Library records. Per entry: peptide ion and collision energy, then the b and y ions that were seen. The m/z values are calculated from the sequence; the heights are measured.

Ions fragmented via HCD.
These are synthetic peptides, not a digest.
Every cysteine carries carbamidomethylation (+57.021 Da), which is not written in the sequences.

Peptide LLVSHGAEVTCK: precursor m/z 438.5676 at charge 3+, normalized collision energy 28
147.113 = 6 (y(1))
227.175 = 17 (b(2))
307.143 = 8 (y(2))
408.191 = 9 (y(3))
451.213 = 55 (y(8)²⁺)
494.729 = 46 (y(9)²⁺)
507.260 = 5 (y(4))
544.264 = 100 (y(10)²⁺)
600.806 = 57 (y(11)²⁺)
636.302 = 5 (y(5))
707.339 = 5 (y(6))
764.361 = 31 (y(7))
901.420 = 5 (y(8))
988.452 = 6 (y(9))

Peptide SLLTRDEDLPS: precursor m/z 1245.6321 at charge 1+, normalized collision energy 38
201.123 = 29 (b(2))
203.103 = 14 (y(2))
314.207 = 14 (b(3))
415.255 = 7 (b(4))
571.356 = 9 (b(5))
686.383 = 17 (b(6))
815.426 = 16 (b(7))
930.453 = 100 (b(8))
1043.537 = 4 (b(9))
1140.589 = 4 (b(10))
1158.600 = 10 (y(10))

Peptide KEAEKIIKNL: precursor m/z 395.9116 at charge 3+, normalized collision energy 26
132.102 = 25 (y(1))
244.166 = 3 (y(4)²⁺)
246.145 = 24 (y(2))
258.145 = 8 (b(2))
293.663 = 3 (b(5)²⁺)
300.708 = 23 (y(5)²⁺)
329.182 = 11 (b(3))
350.205 = 16 (b(6)²⁺)
364.755 = 8 (y(6)²⁺)
374.240 = 60 (y(3))
406.747 = 5 (b(7)²⁺)
429.276 = 3 (y(7)²⁺)
458.225 = 29 (b(4))
464.795 = 21 (y(8)²⁺)
470.795 = 24 (b(8)²⁺)
487.324 = 100 (y(4))
527.816 = 21 (b(9)²⁺)
529.316 = 47 (y(9)²⁺)
586.320 = 64 (b(5))
600.408 = 26 (y(5))
699.404 = 6 (b(6))
728.503 = 3 (y(6))
812.488 = 14 (b(7))
857.545 = 3 (y(7))

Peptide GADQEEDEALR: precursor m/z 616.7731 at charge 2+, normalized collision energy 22
129.066 = 13 (b(2))
175.119 = 29 (y(1))
244.093 = 55 (b(3))
288.203 = 18 (y(2))
359.240 = 23 (y(3))
372.151 = 26 (b(4))
488.283 = 17 (y(4))
495.230 = 36 (y(8)²⁺)
501.194 = 28 (b(5))
552.744 = 83 (y(9)²⁺)
588.262 = 7 (y(10)²⁺)
603.310 = 50 (y(5))
630.237 = 10 (b(6))
732.352 = 88 (y(6))
745.263 = 6 (b(7))
861.395 = 100 (y(7))
874.306 = 6 (b(8))
945.343 = 7 (b(9))
989.453 = 16 (y(8))
1058.427 = 10 (b(10))
1104.480 = 15 (y(9))

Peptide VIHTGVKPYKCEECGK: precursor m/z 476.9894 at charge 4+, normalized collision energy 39
147.113 = 56 (y(1))
204.134 = 50 (y(2))
213.160 = 10 (b(2))
350.219 = 27 (b(3))
364.165 = 78 (y(3))
368.229 = 4 (b(7)²⁺)
390.835 = 11 (y(9)³⁺)
451.266 = 4 (b(4))
455.691 = 20 (y(7)²⁺)
493.208 = 30 (y(4))
508.288 = 23 (b(5))
519.246 = 6 (y(13)³⁺)
537.223 = 20 (y(8)²⁺)
564.933 = 19 (y(14)³⁺)
585.750 = 51 (y(9)²⁺)
607.356 = 6 (b(6))
622.250 = 32 (y(5))
649.797 = 17 (y(10)²⁺)
727.842 = 12 (y(12)²⁺)
778.366 = 19 (y(13)²⁺)
782.281 = 100 (y(6))
910.376 = 56 (y(7))
1073.439 = 26 (y(8))
1170.492 = 62 (y(9))

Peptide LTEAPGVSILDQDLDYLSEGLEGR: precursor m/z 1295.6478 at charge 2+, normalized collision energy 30
175.119 = 14 (y(1))
215.139 = 35 (b(2))
232.140 = 48 (y(2))
344.182 = 24 (b(3))
361.183 = 25 (y(3))
415.219 = 24 (b(4))
474.267 = 8 (y(4))
512.271 = 3 (b(5))
531.289 = 71 (y(5))
569.293 = 7 (b(6))
660.331 = 25 (y(6))
668.361 = 27 (b(7))
747.363 = 100 (y(7))
755.393 = 11 (b(8))
860.447 = 51 (y(8))
868.477 = 7 (b(9))
1023.511 = 94 (y(9))
1088.542 = 72 (y(20)²⁺)
1124.061 = 6 (y(21)²⁺)
1138.537 = 36 (y(10))
1251.622 = 49 (y(11))
1366.649 = 36 (y(12))
1494.707 = 39 (y(13))
1609.734 = 42 (y(14))
1722.818 = 33 (y(15))
1835.902 = 8 (y(16))
1922.934 = 23 (y(17))

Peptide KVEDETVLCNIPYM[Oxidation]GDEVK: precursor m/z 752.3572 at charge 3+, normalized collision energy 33
147.113 = 5 (y(1))
228.171 = 1 (b(2))
246.181 = 6 (y(2))
357.213 = 4 (b(3))
375.224 = 2 (y(3))
401.203 = 2 (b(7)²⁺)
457.745 = 4 (b(8)²⁺)
472.240 = 3 (b(4))
477.715 = 28 (y(8)²⁺)
537.760 = 1 (b(9)²⁺)
547.272 = 11 (y(5))
601.283 = 4 (b(5))
651.324 = 6 (b(11)²⁺)
694.308 = 8 (y(6))
702.330 = 12 (b(6))
801.399 = 49 (b(7))
857.371 = 11 (y(7))
892.416 = 7 (y(15)²⁺)
914.483 = 33 (b(8))
954.424 = 100 (y(8))
1067.508 = 3 (y(9))
1074.514 = 11 (b(9))
1181.551 = 2 (y(10))
1188.557 = 24 (b(10))
1301.641 = 2 (b(11))

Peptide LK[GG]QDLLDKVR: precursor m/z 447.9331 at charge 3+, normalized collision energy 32
175.119 = 16 (y(1))
201.645 = 4 (y(3)²⁺)
259.158 = 7 (y(4)²⁺)
274.187 = 15 (y(2))
300.161 = 5 (b(4)²⁺)
315.700 = 12 (y(5)²⁺)
356.229 = 8 (b(2))
372.242 = 17 (y(6)²⁺)
402.282 = 41 (y(3))
429.756 = 5 (y(7)²⁺)
484.288 = 5 (b(3))
493.785 = 20 (y(8)²⁺)
517.309 = 100 (y(4))
584.340 = 1 (b(9)²⁺)
599.315 = 25 (b(4))
614.854 = 24 (y(9)²⁺)
630.393 = 45 (y(5))
712.399 = 14 (b(5))
743.477 = 11 (y(6))
858.504 = 17 (y(7))
986.563 = 9 (y(8))

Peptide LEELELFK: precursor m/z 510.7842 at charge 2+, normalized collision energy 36
147.113 = 27 (y(1))
243.134 = 100 (b(2))
294.181 = 66 (y(2))
372.177 = 61 (b(3))
407.265 = 36 (y(3))
485.261 = 13 (b(4))
536.308 = 27 (y(4))
614.303 = 5 (b(5))
649.392 = 25 (y(5))
778.435 = 55 (y(6))
907.477 = 37 (y(7))

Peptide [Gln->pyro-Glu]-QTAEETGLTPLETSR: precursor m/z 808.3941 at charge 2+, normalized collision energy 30
175.119 = 15 (y(1))
213.087 = 5 (b(2))
284.124 = 8 (b(3))
363.199 = 17 (y(3))
413.167 = 26 (b(4))
492.241 = 11 (y(4))
542.209 = 11 (b(5))
643.257 = 14 (b(6))
700.278 = 8 (b(7))
702.378 = 100 (y(6))
803.426 = 63 (y(7))
813.362 = 7 (b(8))
914.410 = 8 (b(9))
916.510 = 13 (y(8))
973.531 = 54 (y(9))
1074.579 = 39 (y(10))
1203.622 = 12 (y(11))

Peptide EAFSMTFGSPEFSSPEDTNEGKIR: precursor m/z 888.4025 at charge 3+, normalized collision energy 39
175.119 = 31 (y(1))
201.087 = 39 (b(2))
288.203 = 10 (y(2))
348.155 = 12 (b(3))
416.298 = 5 (y(3))
435.187 = 4 (b(4))
473.319 = 45 (y(4))
579.791 = 17 (y(10)²⁺)
602.362 = 15 (y(5))
623.307 = 3 (y(11)²⁺)
716.405 = 14 (y(6))
817.453 = 74 (y(7))
853.405 = 5 (y(15)²⁺)
871.365 = 7 (b(8))
932.480 = 31 (y(8))
1061.522 = 18 (y(9))
1158.575 = 100 (y(10))
1245.607 = 38 (y(11))
1332.639 = 38 (y(12))
1479.707 = 19 (y(13))
1608.750 = 2 (y(14))
1705.803 = 8 (y(15))